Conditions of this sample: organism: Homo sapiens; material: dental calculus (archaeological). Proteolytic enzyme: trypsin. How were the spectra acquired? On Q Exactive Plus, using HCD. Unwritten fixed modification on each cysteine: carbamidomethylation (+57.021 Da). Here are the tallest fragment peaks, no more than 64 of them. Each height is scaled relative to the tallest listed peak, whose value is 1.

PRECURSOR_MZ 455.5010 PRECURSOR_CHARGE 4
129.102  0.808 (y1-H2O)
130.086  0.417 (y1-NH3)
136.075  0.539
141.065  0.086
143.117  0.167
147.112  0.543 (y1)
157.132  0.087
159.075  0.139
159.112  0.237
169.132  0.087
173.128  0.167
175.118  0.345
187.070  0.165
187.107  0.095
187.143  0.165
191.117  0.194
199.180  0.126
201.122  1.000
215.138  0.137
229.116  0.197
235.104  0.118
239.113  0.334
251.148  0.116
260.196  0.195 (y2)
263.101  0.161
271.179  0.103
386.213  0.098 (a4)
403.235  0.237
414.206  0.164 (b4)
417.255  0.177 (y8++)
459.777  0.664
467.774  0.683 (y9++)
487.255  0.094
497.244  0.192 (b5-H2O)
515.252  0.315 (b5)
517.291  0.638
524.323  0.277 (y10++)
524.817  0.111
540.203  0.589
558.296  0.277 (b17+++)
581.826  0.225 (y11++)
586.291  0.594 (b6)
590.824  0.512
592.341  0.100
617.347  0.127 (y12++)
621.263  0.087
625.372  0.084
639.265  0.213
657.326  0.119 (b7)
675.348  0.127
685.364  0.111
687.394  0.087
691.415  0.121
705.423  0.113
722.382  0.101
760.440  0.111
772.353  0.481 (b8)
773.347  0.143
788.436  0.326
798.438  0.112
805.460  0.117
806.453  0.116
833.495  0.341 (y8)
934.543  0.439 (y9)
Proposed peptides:
#1 ARGETAADITGAARAFLK, probability 99%
Modified residues: none; Formula: C78H131N25O25; Calculated mass: 1817.9748 Da; Explained intensity: 40%; Bonds covered: 9 of 17; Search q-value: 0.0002; Precursor neutral mass: 1817.975 Da; Residues the ladder does not order: A1-E4, G11-F16